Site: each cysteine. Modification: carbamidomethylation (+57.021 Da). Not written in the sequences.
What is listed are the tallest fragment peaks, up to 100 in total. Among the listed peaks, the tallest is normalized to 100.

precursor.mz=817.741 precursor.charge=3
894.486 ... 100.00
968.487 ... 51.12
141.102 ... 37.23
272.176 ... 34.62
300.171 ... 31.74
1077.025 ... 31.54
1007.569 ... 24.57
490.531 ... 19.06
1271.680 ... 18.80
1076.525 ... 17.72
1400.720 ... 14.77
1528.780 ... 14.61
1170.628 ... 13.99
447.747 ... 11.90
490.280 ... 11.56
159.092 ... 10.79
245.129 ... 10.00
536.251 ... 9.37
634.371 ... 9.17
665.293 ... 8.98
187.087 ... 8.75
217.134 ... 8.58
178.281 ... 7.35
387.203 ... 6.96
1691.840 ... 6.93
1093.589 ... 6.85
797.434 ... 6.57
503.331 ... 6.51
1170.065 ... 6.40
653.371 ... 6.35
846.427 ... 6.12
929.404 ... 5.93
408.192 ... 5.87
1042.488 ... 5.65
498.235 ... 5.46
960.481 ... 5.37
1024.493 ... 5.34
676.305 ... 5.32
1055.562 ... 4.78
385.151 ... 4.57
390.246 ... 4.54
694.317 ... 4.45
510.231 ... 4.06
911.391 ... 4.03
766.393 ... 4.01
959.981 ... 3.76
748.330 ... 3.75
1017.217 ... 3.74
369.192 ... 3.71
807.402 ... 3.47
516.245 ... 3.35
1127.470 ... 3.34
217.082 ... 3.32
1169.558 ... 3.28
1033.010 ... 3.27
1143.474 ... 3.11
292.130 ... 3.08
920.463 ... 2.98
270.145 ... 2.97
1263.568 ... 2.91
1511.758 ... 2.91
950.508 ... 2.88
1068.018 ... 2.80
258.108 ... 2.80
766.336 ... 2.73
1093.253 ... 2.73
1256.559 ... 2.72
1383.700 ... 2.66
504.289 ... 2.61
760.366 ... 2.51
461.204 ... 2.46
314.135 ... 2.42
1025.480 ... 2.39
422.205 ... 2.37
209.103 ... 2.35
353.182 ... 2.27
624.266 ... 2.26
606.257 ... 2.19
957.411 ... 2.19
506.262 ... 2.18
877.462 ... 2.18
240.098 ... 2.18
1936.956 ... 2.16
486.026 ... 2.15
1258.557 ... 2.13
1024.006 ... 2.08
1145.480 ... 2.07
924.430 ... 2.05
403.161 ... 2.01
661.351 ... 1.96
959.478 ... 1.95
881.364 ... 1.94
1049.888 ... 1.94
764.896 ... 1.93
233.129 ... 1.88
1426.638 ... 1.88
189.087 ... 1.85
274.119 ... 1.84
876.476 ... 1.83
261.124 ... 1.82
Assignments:
894.486	y7
968.487	y15 2+
272.176	a2
300.171	b2
1077.025	y17 2+ isotope
1007.569	y8
1271.680	y10
1076.525	y17 2+
1400.720	y11
1528.780	y12
1170.628	y9
447.747	y7 2+
159.092	W immonium
245.129	PF internal
536.251	PFYQ internal
634.371	y5
665.293	PFYQE internal
217.134	PF-CO internal
387.203	b3
1691.840	y13
797.434	y6
503.331	y4
1170.065	y18 2+ isotope
846.427	y13 2+
408.192	PFY internal
498.235	b4-H2O
960.481	y15-NH3 2+ isotope
1024.493	y16-NH3 2+
385.151	WSE-H2O internal
390.246	y3
959.981	y15-NH3 2+
369.192	b3-H2O
516.245	b4
217.082	SE internal
1169.558	y18 2+
1033.010	y16 2+
292.130	YQ internal
1263.568	b10-H2O
1511.758	y12-NH3
1068.018	y17-NH3 2+
258.108	QE internal
766.336	PFYQET internal
1383.700	y11-NH3
504.289	y8 2+
760.366	b6
461.204	SEPF internal
314.135	SEP internal
877.462	y7-NH3
240.098	QE-H2O internal
1024.006	y16-H2O 2+
403.161	WSE internal
661.351	PYMIR internal
959.478	y15-H2O 2+
764.896	y12 2+
233.129	PY-CO internal
1426.638	b11-H2O
189.087	SE-CO internal
274.119	WS internal
876.476	y7-H2O
261.124	PY internal
Proposed peptides:
1. IWSEPFYQETYLPYMIRSK (confidence 99%)
Theoretical neutral mass: 2450.1981 Da; Share of listed intensity explained: 74%; Bond coverage: 15 of 18; Protein: DNA-dependent protein kinase catalytic subunit (PRKDC, P78527); Taxon: Homo sapiens; Neutral mass: 2450.201 Da; Stretches of unproven order: P5-F6, R17-K19

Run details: The study's record names Homo sapiens and Mus musculus. Sample details: genotype: JMJD5 wild type. Digestion: trypsin. Acquisition details: instrument Orbitrap Fusion Lumos, fragmentation HCD.